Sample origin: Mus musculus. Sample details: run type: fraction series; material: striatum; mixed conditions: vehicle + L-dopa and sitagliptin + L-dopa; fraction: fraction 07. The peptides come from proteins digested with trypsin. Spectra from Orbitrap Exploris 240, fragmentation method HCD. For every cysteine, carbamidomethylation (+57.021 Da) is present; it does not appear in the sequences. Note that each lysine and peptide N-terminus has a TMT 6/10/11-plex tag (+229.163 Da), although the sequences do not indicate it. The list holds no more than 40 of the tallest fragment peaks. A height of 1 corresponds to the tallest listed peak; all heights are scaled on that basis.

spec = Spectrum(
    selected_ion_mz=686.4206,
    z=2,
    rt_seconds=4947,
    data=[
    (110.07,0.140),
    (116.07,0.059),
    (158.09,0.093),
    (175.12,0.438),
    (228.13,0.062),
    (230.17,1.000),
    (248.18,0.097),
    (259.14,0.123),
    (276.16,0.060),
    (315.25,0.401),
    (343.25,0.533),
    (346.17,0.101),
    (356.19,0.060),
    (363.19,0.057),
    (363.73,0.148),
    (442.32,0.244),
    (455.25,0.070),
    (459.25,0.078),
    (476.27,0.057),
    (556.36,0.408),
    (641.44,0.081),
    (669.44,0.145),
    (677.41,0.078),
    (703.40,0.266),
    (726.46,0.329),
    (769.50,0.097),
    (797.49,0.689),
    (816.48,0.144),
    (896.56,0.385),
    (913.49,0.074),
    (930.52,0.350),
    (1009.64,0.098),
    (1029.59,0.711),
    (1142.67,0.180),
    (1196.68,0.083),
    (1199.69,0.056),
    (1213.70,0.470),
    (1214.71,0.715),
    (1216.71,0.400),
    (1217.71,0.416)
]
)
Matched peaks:
- 230.17: cleaved tag
- 1029.59: y10
- 797.49: b6
- 343.25: b1
- 175.12: y1
- 556.36: b3
- 315.25: a1
- 896.56: b7
- 930.52: y9
- 726.46: b5
- 703.40: y7
- 442.32: b2
- 669.44: b4
- 816.48: y8
- 259.14: y2-NH3
- 346.17: y3-NH3
- 1009.64: b8
- 769.50: a6
- 158.09: y1-NH3
- 641.44: a4
- 459.25: y4-NH3
- 677.41: parent-H2O^2+
- 913.49: y9-NH3
- 228.13: internal NI
- 356.19: internal NIGA
- 276.16: y2
- 476.27: y4
- 363.19: y3
Candidate: IVNIGAVLSTR
Assignment confidence: 0.99
Mods: only the fixed ones
Chemical formula: C58[13C]4H111N16[15N]O17
Calculated monoisotopic mass: 1370.8448 Da
Mass error: -13.3 ppm
Matched intensity: 72%
Cleavages seen: 10 of 10
Source protein: Glutamate receptor ionotropic, NMDA 1 (Grin1, P35438)
Position in protein: 26-36
Protein's organism: Mus musculus
Precursor neutral mass: 1370.827 Da